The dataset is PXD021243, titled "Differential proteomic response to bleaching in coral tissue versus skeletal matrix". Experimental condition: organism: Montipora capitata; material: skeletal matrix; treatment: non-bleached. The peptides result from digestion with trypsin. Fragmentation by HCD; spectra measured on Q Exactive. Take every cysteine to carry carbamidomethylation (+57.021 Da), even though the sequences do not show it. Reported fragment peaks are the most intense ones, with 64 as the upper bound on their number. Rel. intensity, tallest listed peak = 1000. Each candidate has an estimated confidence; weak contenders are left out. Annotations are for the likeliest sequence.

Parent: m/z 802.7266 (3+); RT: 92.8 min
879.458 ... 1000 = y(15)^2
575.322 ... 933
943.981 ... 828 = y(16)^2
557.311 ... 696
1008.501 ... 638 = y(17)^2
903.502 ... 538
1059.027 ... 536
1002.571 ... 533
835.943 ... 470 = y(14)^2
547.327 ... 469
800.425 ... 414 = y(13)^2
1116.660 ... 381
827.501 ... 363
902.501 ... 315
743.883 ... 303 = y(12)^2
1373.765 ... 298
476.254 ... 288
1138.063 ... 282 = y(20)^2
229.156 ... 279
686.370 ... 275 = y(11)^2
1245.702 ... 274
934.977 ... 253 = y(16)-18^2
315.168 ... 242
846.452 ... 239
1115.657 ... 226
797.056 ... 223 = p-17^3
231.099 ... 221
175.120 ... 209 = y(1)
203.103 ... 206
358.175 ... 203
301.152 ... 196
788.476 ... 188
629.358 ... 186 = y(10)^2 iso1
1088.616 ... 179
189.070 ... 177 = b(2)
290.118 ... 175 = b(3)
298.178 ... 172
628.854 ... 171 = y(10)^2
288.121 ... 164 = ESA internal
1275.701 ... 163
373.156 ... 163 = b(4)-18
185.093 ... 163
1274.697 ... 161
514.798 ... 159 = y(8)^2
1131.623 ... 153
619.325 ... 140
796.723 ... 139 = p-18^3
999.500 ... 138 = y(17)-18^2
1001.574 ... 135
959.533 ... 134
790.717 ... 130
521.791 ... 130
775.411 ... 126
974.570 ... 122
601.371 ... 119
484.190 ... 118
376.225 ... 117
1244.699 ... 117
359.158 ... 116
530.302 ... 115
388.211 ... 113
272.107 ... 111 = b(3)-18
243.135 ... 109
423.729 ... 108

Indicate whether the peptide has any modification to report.
No, none to report.

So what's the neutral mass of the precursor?
With 1.00728 as the proton mass, (m/z − 1.00728) × 3 = 2405.158 Da.

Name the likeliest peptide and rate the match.
MGTTEESAIDDLDEILNIRDR, 99%

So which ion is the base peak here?
m/z 879.458 is labelled y(15)^2, which refers to the last 15 residues (SAIDDLDEILNIRDR), charge 2+.